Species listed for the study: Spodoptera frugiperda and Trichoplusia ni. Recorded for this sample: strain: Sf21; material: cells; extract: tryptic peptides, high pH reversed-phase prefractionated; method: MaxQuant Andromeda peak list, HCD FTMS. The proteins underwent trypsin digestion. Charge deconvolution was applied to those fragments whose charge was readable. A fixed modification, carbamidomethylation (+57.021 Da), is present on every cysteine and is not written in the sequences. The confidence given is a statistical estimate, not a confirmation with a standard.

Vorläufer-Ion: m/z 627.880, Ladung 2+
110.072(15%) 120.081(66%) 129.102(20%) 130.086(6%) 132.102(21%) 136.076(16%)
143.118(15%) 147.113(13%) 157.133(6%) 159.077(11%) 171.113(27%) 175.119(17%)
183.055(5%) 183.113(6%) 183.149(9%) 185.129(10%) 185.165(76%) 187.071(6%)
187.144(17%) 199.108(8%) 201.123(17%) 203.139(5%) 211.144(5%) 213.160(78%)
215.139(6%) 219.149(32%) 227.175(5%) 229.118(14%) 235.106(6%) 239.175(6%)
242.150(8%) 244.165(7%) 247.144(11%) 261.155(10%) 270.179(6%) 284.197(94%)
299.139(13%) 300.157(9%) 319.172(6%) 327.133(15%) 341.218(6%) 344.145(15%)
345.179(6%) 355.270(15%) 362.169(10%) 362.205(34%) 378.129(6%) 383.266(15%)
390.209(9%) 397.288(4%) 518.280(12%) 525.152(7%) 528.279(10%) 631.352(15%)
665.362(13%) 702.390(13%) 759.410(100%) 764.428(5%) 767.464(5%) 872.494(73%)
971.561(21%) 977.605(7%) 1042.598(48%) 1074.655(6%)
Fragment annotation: 175.119 y1, 319.172 y3, 390.209 y4, 631.352 y6, 702.390 y7, 759.410 y8, 872.494 y9, 971.561 y10, 1042.598 y11, 213.160 b2, 284.197 b3, 383.266 b4, 185.165 a2, 355.270 a4, 143.118 AV-CO internal, 157.133 IA-CO internal, 171.113 AV internal, 185.129 IA internal, 242.150 LQ internal, 270.179 VLG internal, 341.218 AVLG internal
Sequence: VIAVLGALQAGSR, probability 99%
Intensity explained: 56%; Bonds covered: 9 of 12; Neutral mass: 1253.745 Da